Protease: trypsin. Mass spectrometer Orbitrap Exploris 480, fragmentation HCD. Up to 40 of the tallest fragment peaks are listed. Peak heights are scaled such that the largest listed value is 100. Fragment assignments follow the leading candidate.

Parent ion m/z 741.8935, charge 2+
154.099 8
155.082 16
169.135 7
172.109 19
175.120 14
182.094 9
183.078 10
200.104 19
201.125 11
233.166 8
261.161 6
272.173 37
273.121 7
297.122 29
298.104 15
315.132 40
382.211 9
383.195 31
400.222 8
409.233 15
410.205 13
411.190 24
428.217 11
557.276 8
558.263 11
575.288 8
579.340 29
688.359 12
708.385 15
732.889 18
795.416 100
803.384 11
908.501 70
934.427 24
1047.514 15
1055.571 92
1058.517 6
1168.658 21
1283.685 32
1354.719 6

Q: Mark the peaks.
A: 175.120 is y1+, 272.173 is y2+, 409.233 is y3+, 579.340 is y5+, 708.385 is y6+, 795.416 is y7+, 908.501 is y8+, 1055.571 is y9+, 1168.658 is y10+, 1283.685 is y11+, 1354.719 is y12+, 200.104 is b2+, 315.132 is b3+, 428.217 is b4+, 575.288 is b5+, 182.094 is b2-H2O+, 183.078 is b2-NH3+, 297.122 is b3-H2O+, 298.104 is b3-NH3+, 410.205 is b4-H2O+, 411.190 is b4-NH3+, 557.276 is b5-H2O+, 558.263 is b5-NH3+, 172.109 is a2+, 400.222 is a4+, 732.889 is prec-H2O++, 201.125 is IS internal, 233.166 is IF-CO internal, 261.161 is IF internal

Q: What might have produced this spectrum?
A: QADIFISEGLHPR
P(correct): 99%

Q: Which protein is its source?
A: Chaperonin subunit 6a zeta (692796, Q2F6C3), residues 105 to 117.

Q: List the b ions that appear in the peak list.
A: b2, b3, b4 and b5.

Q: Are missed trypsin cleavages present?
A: No missed sites.